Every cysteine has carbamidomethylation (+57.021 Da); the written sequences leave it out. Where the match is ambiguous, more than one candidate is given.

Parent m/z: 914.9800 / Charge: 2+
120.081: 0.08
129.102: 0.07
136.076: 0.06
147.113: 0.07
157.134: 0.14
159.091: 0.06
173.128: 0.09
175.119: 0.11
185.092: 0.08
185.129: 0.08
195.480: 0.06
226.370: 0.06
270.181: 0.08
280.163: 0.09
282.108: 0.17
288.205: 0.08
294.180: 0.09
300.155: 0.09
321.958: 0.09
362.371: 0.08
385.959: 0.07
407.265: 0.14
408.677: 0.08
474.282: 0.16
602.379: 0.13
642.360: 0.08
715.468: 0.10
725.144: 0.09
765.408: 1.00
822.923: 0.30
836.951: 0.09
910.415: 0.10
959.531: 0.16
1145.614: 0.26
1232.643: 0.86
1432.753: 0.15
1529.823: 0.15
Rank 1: AIDPSISWEDIKWLR
ID confidence: high, 90%
Alternative assignments: none
PTMs: none
Precursor error: -3.5 ppm
Intensity explained: 69%
Bond coverage: 11 of 14
Measured neutral mass: 1827.945 Da
Interpreted peaks: {"y12++": 765.408, "y9": 1232.643, "y13++": 822.923, "y8": 1145.614, "y7": 959.531, "y3": 474.282, "y12": 1529.823, "y11": 1432.753, "a2": 157.134, "y4": 602.379, "y1": 175.119, "y5": 715.468, "b3": 300.155, "internal PS": 185.092, "y2": 288.205, "b2": 185.129, "imm W": 159.091}

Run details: The sample analysed here came from Homo sapiens. Enzymatic digestion was performed using trypsin. MS/MS fragmentation: HCD.